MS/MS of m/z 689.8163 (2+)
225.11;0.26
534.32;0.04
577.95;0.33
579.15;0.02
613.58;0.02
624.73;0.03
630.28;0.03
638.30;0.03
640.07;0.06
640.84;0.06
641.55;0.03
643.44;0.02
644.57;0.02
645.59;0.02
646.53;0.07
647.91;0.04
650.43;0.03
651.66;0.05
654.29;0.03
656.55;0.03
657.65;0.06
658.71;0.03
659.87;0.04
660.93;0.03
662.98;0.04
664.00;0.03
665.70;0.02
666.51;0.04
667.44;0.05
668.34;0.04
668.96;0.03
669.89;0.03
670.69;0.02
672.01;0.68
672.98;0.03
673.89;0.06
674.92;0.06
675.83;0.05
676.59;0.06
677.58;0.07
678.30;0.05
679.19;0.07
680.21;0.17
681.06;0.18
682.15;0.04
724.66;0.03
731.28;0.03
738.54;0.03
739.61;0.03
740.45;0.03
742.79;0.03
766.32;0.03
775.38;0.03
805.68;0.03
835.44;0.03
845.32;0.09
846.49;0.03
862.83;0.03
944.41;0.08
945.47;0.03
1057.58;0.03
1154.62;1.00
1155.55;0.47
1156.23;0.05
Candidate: SHPIVNTC(cam)C(cam)YK, 0.99
Elemental formula: C58H91N17O18S2; Error: +0.8 ppm; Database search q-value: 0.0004; Source protein: Peptidylglycine alpha-amidating monooxygenase (PAM, A0A0S2C767); Taxon: Chlamydomonas reinhardtii
Fragment matches: [(225.11, "b(2)"), (534.32, "b(5)"), (577.95, "y(9)^2"), (630.28, "y(4)"), (681.06, "parent-18^2"), (731.28, "y(5)"), (845.32, "y(6)"), (846.49, "y(6) iso1"), (944.41, "y(7)"), (945.47, "y(7) iso1"), (1057.58, "y(8)"), (1154.62, "y(9)"), (1155.55, "y(9) iso1")]

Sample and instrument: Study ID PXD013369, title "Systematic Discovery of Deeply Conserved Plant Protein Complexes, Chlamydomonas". The sample was taken from Chlamydomonas reinhardtii. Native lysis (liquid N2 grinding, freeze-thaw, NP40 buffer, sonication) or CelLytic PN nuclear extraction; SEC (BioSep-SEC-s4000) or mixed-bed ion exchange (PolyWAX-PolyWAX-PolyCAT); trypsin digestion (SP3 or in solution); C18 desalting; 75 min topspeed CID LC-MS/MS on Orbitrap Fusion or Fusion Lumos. Conditions of this sample: run type: fraction series; strain: UTEX 2337 (cell wall-less); material: whole cells; extract: nuclear extract (CelLytic PN kit); method: size exclusion fractionation (BioSep-SEC-s4000), Orbitrap Fusion; fraction: 27. Protein cleavage by trypsin. MS2 resolution: low (0.5 m/z tolerance).